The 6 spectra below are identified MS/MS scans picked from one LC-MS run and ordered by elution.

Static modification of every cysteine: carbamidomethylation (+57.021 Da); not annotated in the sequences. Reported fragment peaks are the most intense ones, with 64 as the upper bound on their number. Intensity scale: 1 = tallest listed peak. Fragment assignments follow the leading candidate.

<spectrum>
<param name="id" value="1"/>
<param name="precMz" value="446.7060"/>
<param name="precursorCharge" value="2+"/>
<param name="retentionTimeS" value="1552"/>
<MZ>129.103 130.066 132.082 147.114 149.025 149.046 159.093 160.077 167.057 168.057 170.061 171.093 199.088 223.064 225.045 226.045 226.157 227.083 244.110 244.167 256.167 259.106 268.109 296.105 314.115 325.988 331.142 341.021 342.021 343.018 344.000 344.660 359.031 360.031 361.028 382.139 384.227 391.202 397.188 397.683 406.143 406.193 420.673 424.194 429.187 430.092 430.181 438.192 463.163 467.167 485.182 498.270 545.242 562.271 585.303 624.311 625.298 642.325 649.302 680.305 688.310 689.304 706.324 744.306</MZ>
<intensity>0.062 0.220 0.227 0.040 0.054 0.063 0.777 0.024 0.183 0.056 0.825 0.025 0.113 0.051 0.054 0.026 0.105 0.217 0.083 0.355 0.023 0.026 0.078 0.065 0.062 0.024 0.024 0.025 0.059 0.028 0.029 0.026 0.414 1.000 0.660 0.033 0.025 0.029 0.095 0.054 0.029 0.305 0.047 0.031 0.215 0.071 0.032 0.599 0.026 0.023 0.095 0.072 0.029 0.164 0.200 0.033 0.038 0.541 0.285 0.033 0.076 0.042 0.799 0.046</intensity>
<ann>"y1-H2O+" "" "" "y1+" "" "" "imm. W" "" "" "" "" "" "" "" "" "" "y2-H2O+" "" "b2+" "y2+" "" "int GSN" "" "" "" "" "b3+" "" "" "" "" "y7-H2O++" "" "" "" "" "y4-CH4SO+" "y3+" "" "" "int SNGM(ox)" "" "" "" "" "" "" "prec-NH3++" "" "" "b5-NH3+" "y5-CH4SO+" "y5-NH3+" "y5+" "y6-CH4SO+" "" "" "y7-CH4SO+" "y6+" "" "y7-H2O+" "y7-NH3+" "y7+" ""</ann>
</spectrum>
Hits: {"WGSNGM(ox)PK": "99%"}

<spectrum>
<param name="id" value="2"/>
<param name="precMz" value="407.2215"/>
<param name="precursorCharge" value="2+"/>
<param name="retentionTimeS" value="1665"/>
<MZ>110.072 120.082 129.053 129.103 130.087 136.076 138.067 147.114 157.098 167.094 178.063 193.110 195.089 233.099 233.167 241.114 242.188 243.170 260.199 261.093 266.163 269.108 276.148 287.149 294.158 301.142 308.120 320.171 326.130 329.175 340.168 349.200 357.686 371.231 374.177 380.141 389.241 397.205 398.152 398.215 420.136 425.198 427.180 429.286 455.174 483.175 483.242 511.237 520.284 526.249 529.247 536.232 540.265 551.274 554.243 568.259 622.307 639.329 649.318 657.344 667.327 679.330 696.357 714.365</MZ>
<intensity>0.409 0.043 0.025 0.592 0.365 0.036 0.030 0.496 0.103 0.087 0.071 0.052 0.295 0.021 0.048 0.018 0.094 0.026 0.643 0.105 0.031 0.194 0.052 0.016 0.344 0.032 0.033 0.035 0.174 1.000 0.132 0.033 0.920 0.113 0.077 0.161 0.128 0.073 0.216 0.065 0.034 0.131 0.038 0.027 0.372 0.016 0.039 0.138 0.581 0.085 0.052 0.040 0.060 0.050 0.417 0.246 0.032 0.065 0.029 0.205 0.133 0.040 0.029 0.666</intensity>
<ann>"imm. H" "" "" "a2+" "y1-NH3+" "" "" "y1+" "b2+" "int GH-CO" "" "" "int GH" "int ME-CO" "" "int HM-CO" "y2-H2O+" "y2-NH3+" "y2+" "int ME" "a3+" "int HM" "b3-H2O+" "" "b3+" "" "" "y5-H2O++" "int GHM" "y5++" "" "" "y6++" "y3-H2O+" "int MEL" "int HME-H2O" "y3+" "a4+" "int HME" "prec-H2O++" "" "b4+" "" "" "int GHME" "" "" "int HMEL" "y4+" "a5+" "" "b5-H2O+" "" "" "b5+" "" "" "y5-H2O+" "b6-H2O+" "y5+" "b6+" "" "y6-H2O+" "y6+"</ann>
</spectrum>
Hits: {"VGHMELK": "99%"}

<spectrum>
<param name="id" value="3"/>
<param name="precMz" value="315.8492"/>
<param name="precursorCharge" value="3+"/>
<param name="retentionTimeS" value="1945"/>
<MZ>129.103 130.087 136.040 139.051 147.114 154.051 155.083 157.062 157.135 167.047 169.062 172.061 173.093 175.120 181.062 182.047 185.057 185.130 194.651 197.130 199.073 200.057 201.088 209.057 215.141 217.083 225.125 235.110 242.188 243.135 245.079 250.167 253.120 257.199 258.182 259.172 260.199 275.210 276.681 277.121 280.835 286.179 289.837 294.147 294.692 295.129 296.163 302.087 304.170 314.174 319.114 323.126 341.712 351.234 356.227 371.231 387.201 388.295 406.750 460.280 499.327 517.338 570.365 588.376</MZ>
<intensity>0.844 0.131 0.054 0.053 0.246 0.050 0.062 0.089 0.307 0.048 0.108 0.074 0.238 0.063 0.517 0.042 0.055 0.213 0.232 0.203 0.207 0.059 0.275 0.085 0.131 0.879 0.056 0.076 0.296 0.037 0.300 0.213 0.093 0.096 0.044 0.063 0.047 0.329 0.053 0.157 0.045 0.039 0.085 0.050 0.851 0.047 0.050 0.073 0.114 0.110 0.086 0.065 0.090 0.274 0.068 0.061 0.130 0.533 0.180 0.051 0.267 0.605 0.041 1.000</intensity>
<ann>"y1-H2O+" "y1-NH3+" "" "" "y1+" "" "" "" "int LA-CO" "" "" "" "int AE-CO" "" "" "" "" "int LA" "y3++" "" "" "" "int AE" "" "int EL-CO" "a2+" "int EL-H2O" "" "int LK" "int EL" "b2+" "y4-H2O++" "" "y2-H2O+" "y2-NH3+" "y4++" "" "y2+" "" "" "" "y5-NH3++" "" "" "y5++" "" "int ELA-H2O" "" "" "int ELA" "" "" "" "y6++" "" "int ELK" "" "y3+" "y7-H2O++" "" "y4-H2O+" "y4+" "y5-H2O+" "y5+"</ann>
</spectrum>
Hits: {"DELAELKK": "99%"}

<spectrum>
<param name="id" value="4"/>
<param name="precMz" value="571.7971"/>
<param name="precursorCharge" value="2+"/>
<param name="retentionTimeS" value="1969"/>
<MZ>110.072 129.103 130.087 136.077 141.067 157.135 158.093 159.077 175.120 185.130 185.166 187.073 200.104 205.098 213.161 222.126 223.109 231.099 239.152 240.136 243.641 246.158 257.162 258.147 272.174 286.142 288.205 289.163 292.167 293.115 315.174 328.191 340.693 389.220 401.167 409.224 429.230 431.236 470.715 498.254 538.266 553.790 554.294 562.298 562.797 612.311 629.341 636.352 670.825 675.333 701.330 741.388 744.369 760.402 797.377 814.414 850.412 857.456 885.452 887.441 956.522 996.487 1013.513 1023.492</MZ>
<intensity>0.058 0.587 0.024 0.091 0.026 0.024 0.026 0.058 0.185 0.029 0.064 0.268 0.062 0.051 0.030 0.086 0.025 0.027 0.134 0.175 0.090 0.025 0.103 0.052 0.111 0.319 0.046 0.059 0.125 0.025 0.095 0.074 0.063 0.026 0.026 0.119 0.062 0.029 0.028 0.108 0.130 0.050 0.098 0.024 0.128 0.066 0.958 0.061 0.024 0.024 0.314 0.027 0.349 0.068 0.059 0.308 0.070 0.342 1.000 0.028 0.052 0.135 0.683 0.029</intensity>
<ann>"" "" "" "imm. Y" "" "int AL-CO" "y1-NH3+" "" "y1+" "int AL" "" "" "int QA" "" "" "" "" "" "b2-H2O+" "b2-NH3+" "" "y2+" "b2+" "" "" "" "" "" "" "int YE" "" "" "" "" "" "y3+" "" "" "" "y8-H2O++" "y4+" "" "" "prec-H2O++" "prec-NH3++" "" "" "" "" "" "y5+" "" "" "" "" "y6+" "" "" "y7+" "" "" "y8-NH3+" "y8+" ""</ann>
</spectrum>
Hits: {"KQALYEYAR at M+1": "90%"}

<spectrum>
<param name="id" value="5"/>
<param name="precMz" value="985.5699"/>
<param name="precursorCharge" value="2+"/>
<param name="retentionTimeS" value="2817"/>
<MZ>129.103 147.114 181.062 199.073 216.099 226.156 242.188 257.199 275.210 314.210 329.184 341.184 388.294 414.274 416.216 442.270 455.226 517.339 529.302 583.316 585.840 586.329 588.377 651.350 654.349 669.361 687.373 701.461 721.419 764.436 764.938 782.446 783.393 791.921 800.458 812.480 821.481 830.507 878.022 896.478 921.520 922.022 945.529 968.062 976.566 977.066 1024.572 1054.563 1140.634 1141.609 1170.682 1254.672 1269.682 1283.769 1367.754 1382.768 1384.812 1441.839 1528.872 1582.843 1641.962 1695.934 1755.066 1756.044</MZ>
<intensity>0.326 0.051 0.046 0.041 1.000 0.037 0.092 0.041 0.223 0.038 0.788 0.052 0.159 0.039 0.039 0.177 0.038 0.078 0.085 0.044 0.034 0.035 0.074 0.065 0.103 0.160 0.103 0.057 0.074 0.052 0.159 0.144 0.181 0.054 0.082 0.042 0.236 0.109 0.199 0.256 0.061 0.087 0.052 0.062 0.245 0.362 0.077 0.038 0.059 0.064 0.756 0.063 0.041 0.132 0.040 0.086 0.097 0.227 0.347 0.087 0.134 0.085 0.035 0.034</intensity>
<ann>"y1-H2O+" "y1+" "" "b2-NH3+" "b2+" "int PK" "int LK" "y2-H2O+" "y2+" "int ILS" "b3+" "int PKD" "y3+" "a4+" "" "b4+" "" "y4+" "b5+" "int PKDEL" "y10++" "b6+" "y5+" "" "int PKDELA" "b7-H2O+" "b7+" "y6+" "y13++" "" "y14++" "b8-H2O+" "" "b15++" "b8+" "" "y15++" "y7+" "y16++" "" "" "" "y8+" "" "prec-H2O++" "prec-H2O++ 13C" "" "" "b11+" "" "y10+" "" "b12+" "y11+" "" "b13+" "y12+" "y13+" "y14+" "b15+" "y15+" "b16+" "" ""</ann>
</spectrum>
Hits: {"SQILSGTLPKDELAELKK": "99%"}

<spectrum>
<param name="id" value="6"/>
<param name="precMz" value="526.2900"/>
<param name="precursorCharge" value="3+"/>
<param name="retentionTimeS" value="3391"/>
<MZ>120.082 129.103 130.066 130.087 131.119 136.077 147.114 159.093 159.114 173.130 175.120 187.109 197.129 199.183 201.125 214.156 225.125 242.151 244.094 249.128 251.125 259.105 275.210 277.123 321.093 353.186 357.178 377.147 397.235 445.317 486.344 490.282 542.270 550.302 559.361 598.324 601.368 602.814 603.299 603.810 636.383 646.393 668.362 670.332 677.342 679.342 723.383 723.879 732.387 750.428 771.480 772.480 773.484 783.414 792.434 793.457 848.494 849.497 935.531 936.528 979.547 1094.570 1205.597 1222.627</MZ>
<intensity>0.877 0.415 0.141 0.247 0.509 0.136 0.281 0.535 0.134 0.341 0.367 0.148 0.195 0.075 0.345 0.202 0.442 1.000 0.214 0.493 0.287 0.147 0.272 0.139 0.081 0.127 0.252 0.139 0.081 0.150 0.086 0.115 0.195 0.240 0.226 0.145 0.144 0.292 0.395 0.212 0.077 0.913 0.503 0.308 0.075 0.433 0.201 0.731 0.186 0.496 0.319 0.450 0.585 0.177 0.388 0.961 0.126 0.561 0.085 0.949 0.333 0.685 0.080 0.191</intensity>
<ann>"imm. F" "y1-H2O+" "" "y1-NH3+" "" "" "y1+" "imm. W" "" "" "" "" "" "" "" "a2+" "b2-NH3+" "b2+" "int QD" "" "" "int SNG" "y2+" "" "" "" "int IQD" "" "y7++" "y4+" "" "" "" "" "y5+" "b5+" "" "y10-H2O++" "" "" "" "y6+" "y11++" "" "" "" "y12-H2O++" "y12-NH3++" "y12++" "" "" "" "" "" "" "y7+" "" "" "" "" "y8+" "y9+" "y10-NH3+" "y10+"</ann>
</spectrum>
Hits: {"IQIQDWFSNGIKK": "99%"}

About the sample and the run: Source organism: Homo sapiens. The proteins underwent trypsin digestion. Peptides were fragmented with HCD.